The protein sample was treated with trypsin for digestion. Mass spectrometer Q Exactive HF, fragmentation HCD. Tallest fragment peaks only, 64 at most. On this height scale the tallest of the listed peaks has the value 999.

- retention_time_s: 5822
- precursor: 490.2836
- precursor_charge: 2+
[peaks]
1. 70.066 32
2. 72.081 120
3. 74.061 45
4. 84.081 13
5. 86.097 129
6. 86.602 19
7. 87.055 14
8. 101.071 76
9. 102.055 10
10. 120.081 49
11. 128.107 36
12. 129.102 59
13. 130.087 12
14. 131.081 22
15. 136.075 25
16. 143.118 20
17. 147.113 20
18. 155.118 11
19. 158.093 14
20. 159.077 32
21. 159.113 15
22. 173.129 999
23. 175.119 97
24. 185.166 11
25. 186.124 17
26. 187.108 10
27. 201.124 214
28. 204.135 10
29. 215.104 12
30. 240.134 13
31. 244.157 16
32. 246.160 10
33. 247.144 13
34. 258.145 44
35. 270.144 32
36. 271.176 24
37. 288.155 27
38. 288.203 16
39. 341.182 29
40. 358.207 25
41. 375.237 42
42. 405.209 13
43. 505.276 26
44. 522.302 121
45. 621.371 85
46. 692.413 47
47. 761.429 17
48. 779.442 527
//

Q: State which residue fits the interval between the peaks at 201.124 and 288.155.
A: Subtraction gives 87.031, which matches the residue mass of serine (S) (87.032).

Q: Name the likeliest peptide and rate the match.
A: TVSAVFSLR - 99%

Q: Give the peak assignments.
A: 173.129 is a2, 779.442 is y7, 201.124 is b2, 86.097 is immonium L/I, 522.302 is y4, 72.081 is immonium V, 175.119 is y1, 621.371 is y5, 120.081 is immonium F, 692.413 is y6, 74.061 is a1, 258.145 is internal-VSA, 375.237 is y3, 159.077 is internal-SA, 270.144 is b3-H2O, 341.182 is b4-H2O, 288.155 is b3, 505.276 is y4-NH3, 358.207 is y3-NH3, 271.176 is y2-NH3, 131.081 is internal-SA-CO, 761.429 is y7-H2O, 288.203 is y2, 159.113 is internal-VS-CO, 158.093 is y1-NH3, 247.144 is internal-VF, 240.134 is internal-VSA-H2O, 187.108 is internal-VS

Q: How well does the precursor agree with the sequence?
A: From the calculated m/z, 490.2822, an error of +2.9 ppm follows.